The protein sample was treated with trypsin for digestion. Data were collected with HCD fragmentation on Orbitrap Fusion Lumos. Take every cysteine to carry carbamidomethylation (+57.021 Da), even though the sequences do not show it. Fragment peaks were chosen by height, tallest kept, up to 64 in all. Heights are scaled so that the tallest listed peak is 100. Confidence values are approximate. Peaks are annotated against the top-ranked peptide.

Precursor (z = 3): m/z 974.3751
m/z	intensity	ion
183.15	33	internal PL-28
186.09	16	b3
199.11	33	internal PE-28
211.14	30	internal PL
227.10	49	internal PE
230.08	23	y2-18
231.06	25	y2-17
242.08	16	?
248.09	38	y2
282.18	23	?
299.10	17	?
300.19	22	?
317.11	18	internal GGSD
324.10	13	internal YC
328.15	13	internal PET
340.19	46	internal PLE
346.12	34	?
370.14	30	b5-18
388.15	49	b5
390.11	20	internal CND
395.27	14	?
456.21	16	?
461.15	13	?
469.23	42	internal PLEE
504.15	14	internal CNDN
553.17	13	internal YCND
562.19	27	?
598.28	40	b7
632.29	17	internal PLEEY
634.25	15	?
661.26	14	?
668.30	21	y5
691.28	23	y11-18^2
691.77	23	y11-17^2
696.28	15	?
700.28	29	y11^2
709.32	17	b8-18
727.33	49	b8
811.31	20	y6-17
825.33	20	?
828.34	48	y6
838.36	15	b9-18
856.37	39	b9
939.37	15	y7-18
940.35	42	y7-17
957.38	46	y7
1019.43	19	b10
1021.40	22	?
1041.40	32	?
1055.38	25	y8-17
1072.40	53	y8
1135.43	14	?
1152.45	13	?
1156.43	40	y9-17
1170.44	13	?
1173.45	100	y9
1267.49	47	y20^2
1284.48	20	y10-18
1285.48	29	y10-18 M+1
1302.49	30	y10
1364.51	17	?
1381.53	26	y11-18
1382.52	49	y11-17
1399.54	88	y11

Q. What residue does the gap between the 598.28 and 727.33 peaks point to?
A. For a gap of 129.05, the match is glutamate (E), with residue mass 129.04.

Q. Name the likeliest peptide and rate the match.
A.
1. AGGSDPLEEYCNDNPETDECRTYDN - 99%

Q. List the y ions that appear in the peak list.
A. y2, y5, y6, y7, y8, y9, y10, y11 and y20.

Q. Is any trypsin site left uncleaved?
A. The chain stayed uncut after R21, which makes 1.

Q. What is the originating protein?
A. Calvin cycle protein CP12-1, chloroplastic (CP12-1, O22914), residues 100 to 124.